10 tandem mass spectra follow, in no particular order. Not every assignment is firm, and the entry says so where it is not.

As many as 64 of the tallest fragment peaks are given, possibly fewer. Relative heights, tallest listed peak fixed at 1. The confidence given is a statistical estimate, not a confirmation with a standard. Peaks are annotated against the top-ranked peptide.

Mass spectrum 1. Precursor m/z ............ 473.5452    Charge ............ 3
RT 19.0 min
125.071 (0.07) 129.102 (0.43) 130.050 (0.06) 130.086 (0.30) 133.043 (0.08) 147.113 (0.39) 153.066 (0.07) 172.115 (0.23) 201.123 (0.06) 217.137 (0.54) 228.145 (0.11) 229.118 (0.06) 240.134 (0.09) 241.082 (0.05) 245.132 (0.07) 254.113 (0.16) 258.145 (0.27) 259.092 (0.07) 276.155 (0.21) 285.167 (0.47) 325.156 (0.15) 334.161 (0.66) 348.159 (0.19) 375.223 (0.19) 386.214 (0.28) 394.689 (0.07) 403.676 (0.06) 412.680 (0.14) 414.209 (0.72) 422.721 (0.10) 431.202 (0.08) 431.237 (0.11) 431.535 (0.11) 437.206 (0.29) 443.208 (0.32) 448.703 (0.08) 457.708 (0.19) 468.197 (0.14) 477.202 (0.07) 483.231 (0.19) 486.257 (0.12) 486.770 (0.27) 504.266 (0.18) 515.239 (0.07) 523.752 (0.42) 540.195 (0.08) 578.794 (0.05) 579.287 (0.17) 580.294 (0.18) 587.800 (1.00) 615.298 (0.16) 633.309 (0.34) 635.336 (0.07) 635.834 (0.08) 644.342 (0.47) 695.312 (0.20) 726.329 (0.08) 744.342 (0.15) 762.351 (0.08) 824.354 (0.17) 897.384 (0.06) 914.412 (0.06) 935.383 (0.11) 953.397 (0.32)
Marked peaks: {"y1": 147.113, "y2": 276.155, "y3": 375.223, "y4": 504.266, "y5": 633.309, "y6": 762.351, "b2": 228.145, "b3": 285.167, "b4": 414.209, "y1-H2O": 129.102, "y1-NH3": 130.086, "y2-H2O": 258.145, "y4-H2O": 486.257, "y5-H2O": 615.298, "y6-H2O": 744.342, "a4": 386.214, "immonium C(cam)": 133.043}
Proposed peptide: RAGEC(cam)T(-h2o)EEEVEK - 45% or RAGEC(cam)TE(-h2o)EEVEK - 40%
Too few site-determining ions to place the modification firmly.

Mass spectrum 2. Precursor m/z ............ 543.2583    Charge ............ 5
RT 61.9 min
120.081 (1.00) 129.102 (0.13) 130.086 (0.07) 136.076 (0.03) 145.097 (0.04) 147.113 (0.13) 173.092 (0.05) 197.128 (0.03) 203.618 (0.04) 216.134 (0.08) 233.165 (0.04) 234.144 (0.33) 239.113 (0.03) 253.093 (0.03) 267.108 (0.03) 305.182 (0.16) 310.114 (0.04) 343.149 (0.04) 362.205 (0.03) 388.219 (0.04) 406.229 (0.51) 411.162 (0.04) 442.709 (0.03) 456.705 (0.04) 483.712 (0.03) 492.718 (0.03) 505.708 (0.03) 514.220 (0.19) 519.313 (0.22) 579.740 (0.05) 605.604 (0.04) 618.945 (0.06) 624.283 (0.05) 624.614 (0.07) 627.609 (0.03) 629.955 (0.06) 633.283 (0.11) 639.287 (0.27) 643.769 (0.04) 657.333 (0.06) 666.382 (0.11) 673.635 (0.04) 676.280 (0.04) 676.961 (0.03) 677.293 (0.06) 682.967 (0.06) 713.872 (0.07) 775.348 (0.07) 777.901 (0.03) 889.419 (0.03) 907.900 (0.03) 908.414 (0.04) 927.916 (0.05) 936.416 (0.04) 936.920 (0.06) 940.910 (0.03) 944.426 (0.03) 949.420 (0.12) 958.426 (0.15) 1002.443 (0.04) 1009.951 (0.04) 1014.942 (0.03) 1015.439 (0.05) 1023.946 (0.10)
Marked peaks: {"y1": 147.113, "y2": 234.144, "y3": 305.182, "y4": 406.229, "y4++": 203.618, "y5": 519.313, "y6": 666.382, "y12++": 657.333, "y13++": 713.872, "y14++": 777.901, "b2": 310.114, "b3": 411.162, "b5": 676.280, "b6": 775.348, "b7++": 456.705, "b8++": 514.220, "b8+++": 343.149, "b9++": 579.740, "b10++": 643.769, "b15++": 907.900, "b15+++": 605.604, "b16++": 958.426, "b16+++": 639.287, "b17++": 1023.946, "b17+++": 682.967, "y1-H2O": 129.102, "y1-NH3": 130.086, "y2-H2O": 216.134, "y4-H2O": 388.219, "b8-NH3++": 505.708, "b16-H2O++": 949.420, "b17-H2O++": 1014.942, "b17-NH3++": 1015.439, "internal-TA-CO": 145.097, "internal-TA": 173.092, "internal-HT": 239.113, "internal-HD": 253.093, "internal-FIT": 362.205, "immonium F": 120.081}
Proposed peptide: (carb)-EHTHQVHDMQLSRDGTMFITASK - 85%

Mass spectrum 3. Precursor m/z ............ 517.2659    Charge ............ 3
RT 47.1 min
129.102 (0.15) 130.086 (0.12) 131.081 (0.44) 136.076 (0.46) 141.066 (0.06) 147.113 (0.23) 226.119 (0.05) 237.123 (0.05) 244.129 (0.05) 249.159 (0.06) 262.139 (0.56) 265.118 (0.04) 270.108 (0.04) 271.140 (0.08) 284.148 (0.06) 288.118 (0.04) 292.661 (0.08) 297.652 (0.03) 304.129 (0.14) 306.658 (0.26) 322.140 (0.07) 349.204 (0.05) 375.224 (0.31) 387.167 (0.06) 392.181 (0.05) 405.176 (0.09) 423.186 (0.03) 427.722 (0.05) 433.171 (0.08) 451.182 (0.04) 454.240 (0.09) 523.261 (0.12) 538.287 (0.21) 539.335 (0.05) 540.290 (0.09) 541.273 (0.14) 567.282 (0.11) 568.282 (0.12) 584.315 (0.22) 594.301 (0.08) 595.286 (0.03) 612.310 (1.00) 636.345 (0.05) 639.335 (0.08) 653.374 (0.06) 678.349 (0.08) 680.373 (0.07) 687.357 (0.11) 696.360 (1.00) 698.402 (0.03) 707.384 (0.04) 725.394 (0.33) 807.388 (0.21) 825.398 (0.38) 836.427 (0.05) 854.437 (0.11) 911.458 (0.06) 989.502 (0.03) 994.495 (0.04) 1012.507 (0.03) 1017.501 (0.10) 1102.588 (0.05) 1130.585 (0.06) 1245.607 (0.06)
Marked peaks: {"y1": 147.113, "y2": 262.139, "y3": 375.224, "y4": 538.287, "y5": 639.335, "y6": 696.360, "y7": 825.398, "b4": 541.273, "b4++": 271.140, "b5": 612.310, "b5++": 306.658, "b6": 725.394, "b7": 854.437, "b7++": 427.722, "b8": 911.458, "b9": 1012.507, "y1-H2O": 129.102, "y1-NH3": 130.086, "y2-H2O": 244.129, "y6-H2O": 678.349, "y7-H2O": 807.388, "y12-H2O++": 687.357, "b4-H2O": 523.261, "b5-H2O": 594.301, "b5-NH3": 595.286, "b5-H2O++": 297.652, "b6-H2O": 707.384, "b7-H2O": 836.427, "b9-H2O": 994.495, "a1": 131.081, "a5": 584.315, "internal-TY-CO": 237.123, "internal-TY": 265.118, "internal-EGT-H2O": 270.108, "internal-EGT": 288.118, "internal-GTY-H2O": 304.129, "internal-GTY": 322.140, "internal-YID": 392.181, "internal-EGTY": 451.182, "internal-PREA": 454.240, "immonium Y": 136.076}
Proposed peptide: (cam)-TPREAIEGTYIDK - 70%

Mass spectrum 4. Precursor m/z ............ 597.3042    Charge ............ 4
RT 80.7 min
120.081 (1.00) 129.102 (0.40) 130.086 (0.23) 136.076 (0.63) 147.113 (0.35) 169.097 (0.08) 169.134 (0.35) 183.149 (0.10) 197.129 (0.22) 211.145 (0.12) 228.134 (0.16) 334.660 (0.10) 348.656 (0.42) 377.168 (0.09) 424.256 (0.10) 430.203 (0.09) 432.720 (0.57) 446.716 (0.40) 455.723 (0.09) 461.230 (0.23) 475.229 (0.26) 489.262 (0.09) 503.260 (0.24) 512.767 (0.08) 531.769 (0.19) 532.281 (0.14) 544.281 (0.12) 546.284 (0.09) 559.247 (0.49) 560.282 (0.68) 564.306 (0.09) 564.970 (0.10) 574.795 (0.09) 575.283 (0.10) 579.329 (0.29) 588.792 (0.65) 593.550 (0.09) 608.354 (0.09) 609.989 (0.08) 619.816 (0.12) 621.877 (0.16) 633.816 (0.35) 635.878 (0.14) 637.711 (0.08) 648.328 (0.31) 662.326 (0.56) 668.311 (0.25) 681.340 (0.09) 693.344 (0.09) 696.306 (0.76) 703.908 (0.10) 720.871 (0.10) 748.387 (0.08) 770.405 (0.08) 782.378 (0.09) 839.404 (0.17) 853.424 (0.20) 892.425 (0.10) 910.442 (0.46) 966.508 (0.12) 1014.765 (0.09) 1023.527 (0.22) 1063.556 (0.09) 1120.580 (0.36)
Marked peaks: no assignments
Proposed peptide: no reliable match

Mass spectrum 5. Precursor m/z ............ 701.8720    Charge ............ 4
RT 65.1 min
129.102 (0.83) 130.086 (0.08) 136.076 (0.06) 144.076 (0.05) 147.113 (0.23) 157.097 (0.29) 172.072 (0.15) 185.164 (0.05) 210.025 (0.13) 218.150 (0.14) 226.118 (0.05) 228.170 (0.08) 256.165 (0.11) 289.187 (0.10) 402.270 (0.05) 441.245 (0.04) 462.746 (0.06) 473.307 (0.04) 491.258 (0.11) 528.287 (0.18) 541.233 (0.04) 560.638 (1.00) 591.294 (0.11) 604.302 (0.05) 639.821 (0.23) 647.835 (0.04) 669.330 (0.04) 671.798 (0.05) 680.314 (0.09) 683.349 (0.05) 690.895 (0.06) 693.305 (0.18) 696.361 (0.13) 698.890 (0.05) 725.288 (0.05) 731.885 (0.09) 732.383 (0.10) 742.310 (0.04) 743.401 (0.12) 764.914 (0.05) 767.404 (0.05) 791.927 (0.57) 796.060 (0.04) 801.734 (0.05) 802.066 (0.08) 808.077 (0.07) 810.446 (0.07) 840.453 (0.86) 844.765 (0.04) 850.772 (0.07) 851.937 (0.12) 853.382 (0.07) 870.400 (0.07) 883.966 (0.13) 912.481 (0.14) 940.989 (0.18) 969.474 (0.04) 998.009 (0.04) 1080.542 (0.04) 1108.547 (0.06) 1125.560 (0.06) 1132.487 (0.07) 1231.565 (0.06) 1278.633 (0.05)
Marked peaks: {"y1": 147.113, "y2": 218.150, "y3": 289.187, "y4": 402.270, "y5": 473.307, "y17++": 743.401, "y18++": 791.927, "y18+++": 528.287, "y19++": 840.453, "y19+++": 560.638, "y20++": 883.966, "y21++": 912.481, "y22++": 940.989, "y23++": 998.009, "b1": 157.097, "b2": 256.165, "b8": 810.446, "b9++": 462.746, "b10++": 491.258, "b12": 1125.560, "b27+++": 801.734, "y1-NH3": 130.086, "b12-NH3": 1108.547, "a1": 129.102, "a2": 228.170, "internal-NG-CO": 144.076, "internal-NG": 172.072, "internal-PGA": 226.118, "internal-PGASNN": 541.233, "b27+++ isotope": 802.066}
Proposed peptide: (carb)-LVKPGASNNGGSPPC(cam)VVRGGAGGAGAALAAK - 35%

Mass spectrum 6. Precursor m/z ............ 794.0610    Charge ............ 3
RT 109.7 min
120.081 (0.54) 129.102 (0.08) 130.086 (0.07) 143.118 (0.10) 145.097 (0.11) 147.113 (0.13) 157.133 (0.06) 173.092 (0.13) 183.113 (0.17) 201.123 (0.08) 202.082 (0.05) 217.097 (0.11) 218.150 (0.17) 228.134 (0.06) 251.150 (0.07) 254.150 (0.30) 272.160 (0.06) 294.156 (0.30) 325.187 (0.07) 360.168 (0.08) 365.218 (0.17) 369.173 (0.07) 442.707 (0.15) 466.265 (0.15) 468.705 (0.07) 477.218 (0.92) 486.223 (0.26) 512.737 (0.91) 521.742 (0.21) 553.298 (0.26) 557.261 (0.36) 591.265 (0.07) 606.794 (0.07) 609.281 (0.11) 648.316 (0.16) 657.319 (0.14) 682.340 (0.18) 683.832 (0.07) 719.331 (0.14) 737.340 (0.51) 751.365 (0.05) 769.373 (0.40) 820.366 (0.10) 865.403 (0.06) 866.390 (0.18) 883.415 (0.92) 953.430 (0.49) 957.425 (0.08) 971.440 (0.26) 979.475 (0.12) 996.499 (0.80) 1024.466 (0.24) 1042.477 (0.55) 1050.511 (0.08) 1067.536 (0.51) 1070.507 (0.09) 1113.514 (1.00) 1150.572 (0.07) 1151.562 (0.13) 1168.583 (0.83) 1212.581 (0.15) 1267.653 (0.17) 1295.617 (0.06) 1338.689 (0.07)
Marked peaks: {"y1": 147.113, "y2": 218.150, "y3": 365.218, "y3++": 183.113, "y4": 466.265, "y5": 553.298, "y6": 682.340, "y7": 769.373, "y8": 883.415, "y9": 996.499, "y10": 1067.536, "y11": 1168.583, "y12": 1267.653, "y13": 1338.689, "b2": 294.156, "b5": 609.281, "b6": 737.340, "b6++": 369.173, "b7++": 442.707, "b8": 971.440, "b8++": 486.223, "b9": 1042.477, "b9++": 521.742, "b10": 1113.514, "b10++": 557.261, "b11": 1212.581, "b11++": 606.794, "b12++": 657.319, "y1-NH3": 130.086, "y2-NH3": 201.123, "y7-H2O": 751.365, "y8-H2O": 865.403, "y9-NH3": 979.475, "y10-NH3": 1050.511, "y11-H2O": 1150.572, "y11-NH3": 1151.562, "b5-H2O": 591.265, "b6-H2O": 719.331, "b6-H2O++": 360.168, "b7-H2O": 866.390, "b8-H2O": 953.430, "b8-H2O++": 477.218, "b9-H2O": 1024.466, "b9-H2O++": 512.737, "b12-H2O": 1295.617, "b12-H2O++": 648.316, "b13-H2O++": 683.832, "a1": 129.102, "internal-TA-CO": 145.097, "internal-TA": 173.092, "internal-NS": 202.082, "internal-LN": 228.134, "internal-AVT-H2O": 254.150, "internal-AVT": 272.160, "immonium F": 120.081}
Proposed peptide: (carb)-LHPMSQFSAAVTALNSESTFAK - 85%

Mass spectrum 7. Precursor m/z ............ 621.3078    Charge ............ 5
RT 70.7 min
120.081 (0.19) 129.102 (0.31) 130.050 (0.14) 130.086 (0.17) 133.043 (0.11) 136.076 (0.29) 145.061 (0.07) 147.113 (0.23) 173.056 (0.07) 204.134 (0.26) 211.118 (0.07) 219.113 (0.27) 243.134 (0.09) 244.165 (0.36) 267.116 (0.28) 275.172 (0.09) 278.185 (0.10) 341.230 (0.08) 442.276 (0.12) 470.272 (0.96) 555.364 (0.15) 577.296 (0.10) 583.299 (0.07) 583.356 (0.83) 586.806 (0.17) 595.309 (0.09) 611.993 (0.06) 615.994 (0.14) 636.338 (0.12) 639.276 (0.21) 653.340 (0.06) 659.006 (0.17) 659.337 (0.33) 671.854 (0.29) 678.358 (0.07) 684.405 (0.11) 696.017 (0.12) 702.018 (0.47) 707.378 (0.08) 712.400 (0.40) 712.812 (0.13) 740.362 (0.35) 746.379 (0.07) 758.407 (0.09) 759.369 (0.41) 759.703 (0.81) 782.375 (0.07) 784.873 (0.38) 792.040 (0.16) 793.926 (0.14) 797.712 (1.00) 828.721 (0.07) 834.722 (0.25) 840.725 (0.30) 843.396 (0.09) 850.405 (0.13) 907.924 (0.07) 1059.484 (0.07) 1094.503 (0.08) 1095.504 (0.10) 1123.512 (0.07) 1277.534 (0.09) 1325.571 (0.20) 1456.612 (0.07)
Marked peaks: {"y1": 147.113, "y2": 204.134, "y3": 275.172, "y7": 577.296, "y12++": 586.806, "y13++": 636.338, "y14++": 671.854, "y15++": 707.378, "y18+++": 615.994, "y19+++": 659.006, "y20+++": 702.018, "y21+++": 740.362, "y22+++": 759.369, "y23+++": 797.712, "y24+++": 840.725, "b3": 341.230, "b4": 470.272, "b5": 583.356, "b6": 712.400, "y1-H2O": 129.102, "y1-NH3": 130.086, "b2-NH3": 211.118, "a4": 442.276, "a5": 555.364, "a6": 684.405, "internal-N(deam)G-CO": 145.061, "internal-N(deam)G": 173.056, "internal-FA": 219.113, "internal-IE": 243.134, "immonium F": 120.081, "y19+++ isotope": 659.337, "y22+++ isotope": 759.703}
Proposed peptide: ARIELEN(deam)GDEEERFAAVVRPQDGASSAGK - 45% or ARIELENGDEEER(cit)FAAVVRPQDGASSAGK - 40%
Too few site-determining ions to place the modification firmly.

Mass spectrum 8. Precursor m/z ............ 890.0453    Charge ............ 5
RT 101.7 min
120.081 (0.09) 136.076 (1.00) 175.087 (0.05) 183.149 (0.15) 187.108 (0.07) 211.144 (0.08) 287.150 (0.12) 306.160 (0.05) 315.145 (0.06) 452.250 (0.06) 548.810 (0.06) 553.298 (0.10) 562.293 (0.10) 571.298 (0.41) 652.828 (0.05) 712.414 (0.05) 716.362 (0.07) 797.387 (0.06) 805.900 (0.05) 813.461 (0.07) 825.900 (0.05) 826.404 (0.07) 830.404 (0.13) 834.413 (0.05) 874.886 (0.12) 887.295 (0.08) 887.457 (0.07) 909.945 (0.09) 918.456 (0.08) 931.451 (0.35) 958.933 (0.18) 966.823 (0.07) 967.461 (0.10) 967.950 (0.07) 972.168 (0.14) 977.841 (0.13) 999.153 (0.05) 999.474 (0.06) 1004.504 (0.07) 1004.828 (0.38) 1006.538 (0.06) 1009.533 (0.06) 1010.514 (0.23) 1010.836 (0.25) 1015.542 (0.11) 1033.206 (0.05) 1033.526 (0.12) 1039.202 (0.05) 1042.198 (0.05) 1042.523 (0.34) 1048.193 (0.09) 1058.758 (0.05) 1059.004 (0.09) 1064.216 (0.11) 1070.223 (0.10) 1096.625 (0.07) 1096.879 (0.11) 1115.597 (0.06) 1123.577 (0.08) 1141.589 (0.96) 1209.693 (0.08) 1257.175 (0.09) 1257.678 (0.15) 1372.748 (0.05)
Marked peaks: {"y4": 452.250, "y5": 553.298, "y6": 716.362, "y7": 830.404, "y8": 931.451, "y10": 1141.589, "y10++": 571.298, "y11++": 652.828, "y19++": 1115.597, "y22++": 1257.175, "b2": 315.145, "b28+++": 1048.193, "y10-H2O": 1123.577, "y10-H2O++": 562.293, "b14-H3PO4++": 805.900, "b15-H3PO4++": 834.413, "b15-NH3++": 874.886, "b17-H3PO4++": 918.456, "b17-NH3++": 958.933, "a2": 287.150, "internal-PL-CO": 183.149, "internal-SV": 187.108, "internal-PL": 211.144, "immonium F": 120.081, "immonium Y": 136.076, "y22++ isotope": 1257.678}
Proposed peptide: QWPARPGLQHQNS(ph)QGPAPSVTLNRTINLYPLTNYTFGTK - 70%

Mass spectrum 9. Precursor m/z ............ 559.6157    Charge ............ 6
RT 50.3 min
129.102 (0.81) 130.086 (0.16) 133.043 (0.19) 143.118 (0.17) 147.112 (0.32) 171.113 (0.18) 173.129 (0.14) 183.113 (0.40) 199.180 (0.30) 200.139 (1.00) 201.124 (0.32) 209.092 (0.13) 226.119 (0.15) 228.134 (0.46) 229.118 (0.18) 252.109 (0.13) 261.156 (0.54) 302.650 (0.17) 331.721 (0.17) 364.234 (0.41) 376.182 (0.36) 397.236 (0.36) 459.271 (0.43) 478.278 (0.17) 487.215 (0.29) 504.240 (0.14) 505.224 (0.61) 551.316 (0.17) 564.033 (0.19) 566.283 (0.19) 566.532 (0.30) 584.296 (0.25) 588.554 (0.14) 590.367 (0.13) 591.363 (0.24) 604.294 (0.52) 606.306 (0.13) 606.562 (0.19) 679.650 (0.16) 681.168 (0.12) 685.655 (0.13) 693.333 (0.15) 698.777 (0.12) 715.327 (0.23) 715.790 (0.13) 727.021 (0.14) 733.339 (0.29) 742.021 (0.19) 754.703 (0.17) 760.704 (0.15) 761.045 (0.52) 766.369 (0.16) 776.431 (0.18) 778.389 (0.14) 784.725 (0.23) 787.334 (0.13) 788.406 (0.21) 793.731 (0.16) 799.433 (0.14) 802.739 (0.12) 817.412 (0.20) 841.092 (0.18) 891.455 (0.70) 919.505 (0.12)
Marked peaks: {"y1": 147.112, "y2": 261.156, "y3": 376.182, "y4": 505.224, "y5": 604.294, "y5++": 302.650, "y6": 733.339, "b3": 364.234, "b4": 478.278, "b5": 591.363, "b8": 919.505, "b19+++": 727.021, "b20+++": 760.704, "b21+++": 793.731, "b22+++": 817.412, "b23+++": 841.092, "y1-H2O": 129.102, "y1-NH3": 130.086, "y4-H2O": 487.215, "y6-H2O": 715.327, "b10-NH3++": 584.296, "a2": 199.180}
Proposed peptide: LIHNLVNDQHTNSDHKPTNTVAAVEVEN(deam)NK - 90% or LIHNLVNDQHTNSDHKPTNTVAAVEVENN(deam)K - 10%
Too few site-determining ions to place the modification firmly.

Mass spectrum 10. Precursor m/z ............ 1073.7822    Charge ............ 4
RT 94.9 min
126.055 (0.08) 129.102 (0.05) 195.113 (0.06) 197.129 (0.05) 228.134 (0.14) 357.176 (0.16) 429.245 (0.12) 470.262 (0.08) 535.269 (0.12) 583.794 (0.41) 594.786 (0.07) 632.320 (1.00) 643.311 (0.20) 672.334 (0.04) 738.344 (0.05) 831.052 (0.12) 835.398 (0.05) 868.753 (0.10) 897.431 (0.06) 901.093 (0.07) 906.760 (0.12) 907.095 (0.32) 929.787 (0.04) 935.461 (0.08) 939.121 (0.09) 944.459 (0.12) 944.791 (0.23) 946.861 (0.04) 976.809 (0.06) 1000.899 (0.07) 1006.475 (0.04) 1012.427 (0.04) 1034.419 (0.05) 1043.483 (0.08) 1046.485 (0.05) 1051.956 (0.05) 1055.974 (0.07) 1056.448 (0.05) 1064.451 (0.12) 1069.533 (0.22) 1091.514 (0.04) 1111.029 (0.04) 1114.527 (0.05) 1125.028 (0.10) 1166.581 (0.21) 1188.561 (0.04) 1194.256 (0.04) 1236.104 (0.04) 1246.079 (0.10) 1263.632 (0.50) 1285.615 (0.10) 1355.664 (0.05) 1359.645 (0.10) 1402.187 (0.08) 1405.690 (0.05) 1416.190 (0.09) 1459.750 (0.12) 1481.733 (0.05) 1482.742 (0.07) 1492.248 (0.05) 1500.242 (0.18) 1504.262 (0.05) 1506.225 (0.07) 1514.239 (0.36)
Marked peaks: {"y4": 429.245, "y6": 672.334, "y11": 1069.533, "y11++": 535.269, "y12": 1166.581, "y12++": 583.794, "y13": 1263.632, "y13++": 632.320, "y15": 1459.750, "y37+++": 1355.664, "b2": 228.134, "b3": 357.176, "b4": 470.262, "y1-H2O": 129.102, "y28-NH3++": 1481.733, "b15-H2O++": 897.431, "b26-H2O++": 1506.225, "internal-PP": 195.113, "internal-PV": 197.129}
Proposed peptide: LNELLETSNFQNRDLSDVHQDLNIPVPPPASAANEPNAK, carrying an aluminium ion in place of three protons (+23.958 Da) at an undetermined site - 40%

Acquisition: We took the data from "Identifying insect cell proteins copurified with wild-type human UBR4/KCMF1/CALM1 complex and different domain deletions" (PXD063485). The sample analysed here came from Trichoplusia ni. Experimental condition: strain: High Five cells; material: purified recombinant human UBR4/KCMF1/CALM1 complex with copurified insect proteins; extract: HisTrap affinity and size-exclusion purification. Digest: trypsin. Instrument = Orbitrap Exploris 480; fragmentation = HCD.